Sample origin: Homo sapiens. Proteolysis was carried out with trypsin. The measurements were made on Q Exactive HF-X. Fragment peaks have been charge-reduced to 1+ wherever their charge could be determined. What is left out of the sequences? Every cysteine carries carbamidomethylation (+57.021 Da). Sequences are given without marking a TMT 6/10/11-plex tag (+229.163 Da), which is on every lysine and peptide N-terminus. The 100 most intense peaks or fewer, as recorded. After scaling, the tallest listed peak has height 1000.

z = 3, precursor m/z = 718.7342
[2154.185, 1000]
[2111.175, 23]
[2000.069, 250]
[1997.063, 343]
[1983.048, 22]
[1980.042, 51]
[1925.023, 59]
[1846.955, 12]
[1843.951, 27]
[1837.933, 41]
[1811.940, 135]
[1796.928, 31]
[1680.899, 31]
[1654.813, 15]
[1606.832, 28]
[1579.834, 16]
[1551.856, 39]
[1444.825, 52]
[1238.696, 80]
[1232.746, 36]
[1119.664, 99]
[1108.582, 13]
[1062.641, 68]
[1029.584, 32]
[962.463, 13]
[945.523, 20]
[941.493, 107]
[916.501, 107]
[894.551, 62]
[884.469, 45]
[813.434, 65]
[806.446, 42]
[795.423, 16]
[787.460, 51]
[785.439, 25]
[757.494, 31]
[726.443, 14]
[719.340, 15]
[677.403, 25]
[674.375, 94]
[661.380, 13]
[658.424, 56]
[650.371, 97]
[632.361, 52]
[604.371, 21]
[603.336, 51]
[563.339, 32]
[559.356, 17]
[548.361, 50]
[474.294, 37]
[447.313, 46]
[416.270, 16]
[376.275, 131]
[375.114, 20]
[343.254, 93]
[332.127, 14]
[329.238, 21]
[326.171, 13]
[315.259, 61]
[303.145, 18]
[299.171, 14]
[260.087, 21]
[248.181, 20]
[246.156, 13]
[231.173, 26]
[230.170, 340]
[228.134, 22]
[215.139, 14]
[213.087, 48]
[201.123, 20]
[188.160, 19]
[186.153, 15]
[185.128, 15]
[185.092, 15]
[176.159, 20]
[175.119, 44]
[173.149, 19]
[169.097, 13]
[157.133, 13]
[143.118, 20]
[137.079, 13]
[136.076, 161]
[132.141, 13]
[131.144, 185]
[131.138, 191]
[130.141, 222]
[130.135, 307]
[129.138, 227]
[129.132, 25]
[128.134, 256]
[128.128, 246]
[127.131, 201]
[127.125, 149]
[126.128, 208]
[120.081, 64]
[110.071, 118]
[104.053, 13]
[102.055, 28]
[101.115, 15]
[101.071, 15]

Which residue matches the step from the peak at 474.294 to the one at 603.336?
gap=129.042; residue=glutamate (E); residue mass=129.043

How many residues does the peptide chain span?
It contains 14 residues.

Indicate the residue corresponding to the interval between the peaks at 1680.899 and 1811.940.
The gap amounts to 131.041; the matching residue is methionine (M) at residue mass 131.040.

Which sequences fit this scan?
IMEAIELYREETAK
Assignment confidence: 0.99

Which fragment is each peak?
E immonium = 102.055 | M immonium = 104.053 | reporter = 126.128 | reporter = 127.125 | reporter = 127.131 | reporter = 128.128 | reporter = 128.134 | reporter = 129.132 | reporter = 129.138 | reporter = 130.135 | reporter = 130.141 | reporter = 131.138 | reporter = 131.144 | reporter isotope = 132.141 | Y immonium = 136.076 | Y immonium isotope = 137.079 | cleaved tag = 230.170 | cleaved tag isotope = 231.173 | a1 = 315.259 | int MEA = 332.127 | b1 = 343.254 | y1 = 376.275 | y2 = 447.313 | b2 = 474.294 | y3 = 548.361 | b3 = 603.336 | b4 = 674.375 | y4 = 677.403 | b5 = 787.460 | y5 = 806.446 | b6 = 916.501 | y6-NH3 = 945.523 | b7 = 1029.584 | y7-NH3 = 1108.582 | y8 = 1238.696 | y11 = 1551.856 | b11 = 1606.832 | y12 = 1680.899 | y13 = 1811.940 | prec = 2154.185

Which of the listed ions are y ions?
y1, y2, y3, y4, y5, y8, y11, y12 and y13.

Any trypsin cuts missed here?
Yes, 1; the enzyme did not cut after R9.

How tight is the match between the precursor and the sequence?
The error is 0.0 ppm relative to the theoretical m/z of 718.7342.